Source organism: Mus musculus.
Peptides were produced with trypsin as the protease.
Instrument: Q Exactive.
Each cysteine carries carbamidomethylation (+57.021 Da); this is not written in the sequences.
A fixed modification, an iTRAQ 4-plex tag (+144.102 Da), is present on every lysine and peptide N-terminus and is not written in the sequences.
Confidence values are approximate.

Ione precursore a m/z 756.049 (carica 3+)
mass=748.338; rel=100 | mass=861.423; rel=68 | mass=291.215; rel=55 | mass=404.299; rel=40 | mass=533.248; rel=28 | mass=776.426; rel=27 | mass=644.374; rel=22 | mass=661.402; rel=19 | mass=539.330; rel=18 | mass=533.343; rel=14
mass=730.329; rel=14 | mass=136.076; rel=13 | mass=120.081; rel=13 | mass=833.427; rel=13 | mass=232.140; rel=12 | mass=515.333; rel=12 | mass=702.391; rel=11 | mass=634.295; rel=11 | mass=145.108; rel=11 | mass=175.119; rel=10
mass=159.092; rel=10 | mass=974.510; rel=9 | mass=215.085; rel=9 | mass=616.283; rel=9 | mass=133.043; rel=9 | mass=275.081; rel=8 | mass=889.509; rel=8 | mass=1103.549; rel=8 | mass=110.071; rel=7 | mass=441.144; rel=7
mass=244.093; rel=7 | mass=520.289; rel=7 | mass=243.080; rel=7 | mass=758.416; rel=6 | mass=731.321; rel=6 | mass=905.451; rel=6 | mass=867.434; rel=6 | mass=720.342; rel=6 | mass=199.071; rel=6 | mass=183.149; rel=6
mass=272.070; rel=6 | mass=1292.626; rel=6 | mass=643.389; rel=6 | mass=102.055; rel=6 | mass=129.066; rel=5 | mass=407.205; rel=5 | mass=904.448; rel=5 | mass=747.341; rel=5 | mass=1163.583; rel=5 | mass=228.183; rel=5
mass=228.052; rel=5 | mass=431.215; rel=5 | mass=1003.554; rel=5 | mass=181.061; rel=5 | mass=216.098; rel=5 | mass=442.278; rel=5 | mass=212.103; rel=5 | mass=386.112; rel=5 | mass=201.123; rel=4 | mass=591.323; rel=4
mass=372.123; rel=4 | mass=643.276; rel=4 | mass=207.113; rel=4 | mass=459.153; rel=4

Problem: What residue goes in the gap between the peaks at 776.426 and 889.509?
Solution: The gap amounts to 113.083; the matching residue is leucine or isoleucine (L/I) at residue mass 113.084.

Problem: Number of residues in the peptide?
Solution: Length: 16 residues.

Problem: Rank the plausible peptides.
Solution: {"SWDTNLIECNLDQELK": "99%"}

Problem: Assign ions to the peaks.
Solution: y1 (291.215), y2 (404.299), y3 (533.343), y4 (661.402), y5 (776.426), y6 (889.509), y7 (1003.554), y8 (1163.583), y9 (1292.626), b1 (232.140), b3 (533.248), b4 (634.295), b5 (748.338), b6 (861.423), b7 (974.510), b8 (1103.549), y3-H2O (515.333), y4-H2O (643.389), y4-NH3 (644.374), y5-H2O (758.416), b4-H2O (616.283), b5-H2O (730.329), a5 (720.342), a6 (833.427), int(TN) (216.098), int(DQ) (244.093), int(CN) (275.081), imm. E (102.055), imm. C(cam) (133.043), imm. W (159.092), intact tag (145.108)

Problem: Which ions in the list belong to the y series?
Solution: y1, y2, y3, y4, y5, y6, y7, y8 and y9.